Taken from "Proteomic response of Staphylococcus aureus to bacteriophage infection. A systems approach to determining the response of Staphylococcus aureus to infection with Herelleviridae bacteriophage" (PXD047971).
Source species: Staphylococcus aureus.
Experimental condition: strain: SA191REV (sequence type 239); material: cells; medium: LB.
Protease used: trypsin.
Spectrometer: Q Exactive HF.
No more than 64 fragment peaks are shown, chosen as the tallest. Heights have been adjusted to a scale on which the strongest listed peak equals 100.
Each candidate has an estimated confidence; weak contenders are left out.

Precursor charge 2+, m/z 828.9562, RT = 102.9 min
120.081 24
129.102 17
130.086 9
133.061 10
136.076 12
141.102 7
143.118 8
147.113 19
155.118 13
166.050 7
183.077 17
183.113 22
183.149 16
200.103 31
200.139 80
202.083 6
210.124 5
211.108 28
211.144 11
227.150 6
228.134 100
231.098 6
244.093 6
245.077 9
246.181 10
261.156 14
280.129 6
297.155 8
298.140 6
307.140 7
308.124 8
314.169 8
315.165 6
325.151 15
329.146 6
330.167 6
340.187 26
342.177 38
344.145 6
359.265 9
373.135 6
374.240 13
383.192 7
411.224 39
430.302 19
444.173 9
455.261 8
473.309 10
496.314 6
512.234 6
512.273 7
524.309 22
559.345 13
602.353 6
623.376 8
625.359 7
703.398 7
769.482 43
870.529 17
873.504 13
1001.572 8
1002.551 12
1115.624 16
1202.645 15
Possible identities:
  NLNLSNMTPIEALVK (0.99)
Molecular formula: C72H125N19O23S; Calculated monoisotopic mass: 1655.8916 Da; Error: +3.7 ppm; Bonds covered: 11 of 14; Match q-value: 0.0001
Peaks accounted for:
120.081 24 n/a
129.102 17 y1-18
130.086 9 y1-17
133.061 10 n/a
136.076 12 n/a
141.102 7 n/a
143.118 8 n/a
147.113 19 y1
155.118 13 n/a
166.050 7 n/a
183.077 17 n/a
183.113 22 n/a
183.149 16 internal PI-28
200.103 31 n/a
200.139 80 a2
202.083 6 internal SN
210.124 5 b2-18
211.108 28 b2-17
211.144 11 internal PI
227.150 6 n/a
228.134 100 b2
231.098 6 n/a
244.093 6 n/a
245.077 9 n/a
246.181 10 y2
261.156 14 n/a
280.129 6 n/a
297.155 8 internal NLS-18
298.140 6 n/a
307.140 7 n/a
308.124 8 n/a
314.169 8 internal IEA
315.165 6 internal NLS
325.151 15 b3-17
329.146 6 n/a
330.167 6 n/a
340.187 26 internal PIE
342.177 38 b3
344.145 6 n/a
359.265 9 y3
373.135 6 n/a
374.240 13 n/a
383.192 7 n/a
411.224 39 internal PIEA
430.302 19 y4
444.173 9 n/a
455.261 8 b4
473.309 10 n/a
496.314 6 n/a
512.234 6 n/a
512.273 7 n/a
524.309 22 internal PIEAL
559.345 13 y5
602.353 6 n/a
623.376 8 internal PIEALV
625.359 7 n/a
703.398 7 n/a
769.482 43 y7
870.529 17 y8
873.504 13 n/a
1001.572 8 y9
1002.551 12 n/a
1115.624 16 n/a
1202.645 15 y11
Probably co-isolated: AQEDVLEGLTEVLNK, charge 2, m/z 829.44; its peaks: b2 200.103, y2 261.156, b3 329.146, y3 374.240, b4 444.173, y4 473.309, y5 602.353, y6 703.398, y8 873.504, y9 1002.551, y10 1115.624